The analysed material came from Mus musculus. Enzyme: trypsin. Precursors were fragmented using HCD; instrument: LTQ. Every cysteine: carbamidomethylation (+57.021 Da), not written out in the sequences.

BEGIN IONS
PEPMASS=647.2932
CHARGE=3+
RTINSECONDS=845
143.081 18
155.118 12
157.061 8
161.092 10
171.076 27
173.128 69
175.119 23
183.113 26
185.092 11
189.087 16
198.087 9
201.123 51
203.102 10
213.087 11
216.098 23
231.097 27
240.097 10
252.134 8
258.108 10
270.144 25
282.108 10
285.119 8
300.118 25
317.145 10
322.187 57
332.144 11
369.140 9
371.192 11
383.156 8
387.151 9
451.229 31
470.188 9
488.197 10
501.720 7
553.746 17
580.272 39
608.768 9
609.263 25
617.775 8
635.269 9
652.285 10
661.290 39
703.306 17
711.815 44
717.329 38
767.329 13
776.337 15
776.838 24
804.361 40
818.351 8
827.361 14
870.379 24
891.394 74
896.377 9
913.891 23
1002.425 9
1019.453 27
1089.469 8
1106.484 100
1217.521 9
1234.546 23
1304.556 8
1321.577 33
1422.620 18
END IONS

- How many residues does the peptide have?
  It has 17 residues.

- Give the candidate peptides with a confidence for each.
  - LSSTETSQSQSSHEEFR (99%)

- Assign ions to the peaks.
  161.092 → internal-ST-CO
171.076 → internal-ST-H2O
173.128 → a2
175.119 → y1
183.113 → b2-H2O
189.087 → internal-ST
198.087 → internal-SQ-H2O
201.123 → b2
203.102 → internal-TE-CO
213.087 → internal-TE-H2O
216.098 → internal-SQ
231.097 → internal-TE
270.144 → b3-H2O
317.145 → internal-TSQ
322.187 → y2
332.144 → internal-TET
371.192 → b4-H2O
451.229 → y3
501.720 → y8-NH3 2+
553.746 → y9 2+
580.272 → y4
608.768 → y10-H2O 2+
609.263 → y10-NH3 2+
617.775 → y10 2+
652.285 → y11-H2O 2+
661.290 → y11 2+
703.306 → y12-NH3 2+
711.815 → y12 2+
717.329 → y5
767.329 → y13-H2O 2+
776.337 → y13 2+
776.838 → y13 2+ isotope
804.361 → y6
818.351 → y14-NH3 2+
870.379 → y15 2+
891.394 → y7
913.891 → y16 2+
1002.425 → y8-NH3
1019.453 → y8
1106.484 → y9
1217.521 → y10-NH3
1234.546 → y10
1304.556 → y11-NH3
1321.577 → y11
1422.620 → y12

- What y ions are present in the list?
  y1, y2, y3, y4, y5, y6, y7, y8, y9, y10, y11, y12, y13, y15 and y16.

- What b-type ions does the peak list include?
  b2.